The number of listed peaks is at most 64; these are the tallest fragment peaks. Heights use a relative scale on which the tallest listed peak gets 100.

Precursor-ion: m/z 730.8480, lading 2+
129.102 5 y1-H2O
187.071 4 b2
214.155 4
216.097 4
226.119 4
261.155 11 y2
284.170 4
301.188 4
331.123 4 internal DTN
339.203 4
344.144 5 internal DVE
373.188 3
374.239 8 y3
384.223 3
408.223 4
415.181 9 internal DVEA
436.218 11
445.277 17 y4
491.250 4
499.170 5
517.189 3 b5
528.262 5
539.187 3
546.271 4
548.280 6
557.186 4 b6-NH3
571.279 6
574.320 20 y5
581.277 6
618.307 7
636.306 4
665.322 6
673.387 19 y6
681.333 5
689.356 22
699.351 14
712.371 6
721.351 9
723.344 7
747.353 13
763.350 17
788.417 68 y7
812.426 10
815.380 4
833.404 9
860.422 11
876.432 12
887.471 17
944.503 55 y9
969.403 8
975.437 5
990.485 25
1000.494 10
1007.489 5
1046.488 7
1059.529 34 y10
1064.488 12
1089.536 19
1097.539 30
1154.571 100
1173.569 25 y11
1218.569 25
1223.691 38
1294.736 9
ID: ADTNDGVDVEALNK [very strong]
Modified residues: none
Formula: C59H97N17O26
Calculated monoisotopic mass: 1459.6791 Da
Precursor mass error: +1.6 ppm
Bond coverage: 10 of 13
Neutral mass: 1459.681 Da
Order taken from the database: A1-D2, G6-V7, N13-K14

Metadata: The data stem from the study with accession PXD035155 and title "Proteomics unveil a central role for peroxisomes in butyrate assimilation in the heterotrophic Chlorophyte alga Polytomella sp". The sample under study is from Polytomella sp. SAG 198.80. Recorded for this sample: strain: SAG 198.80; material: cells; medium: HBP medium with butyrate (1 gC/L); time: exponential growth phase. Cleaved with trypsin. Measured on Q Exactive HF.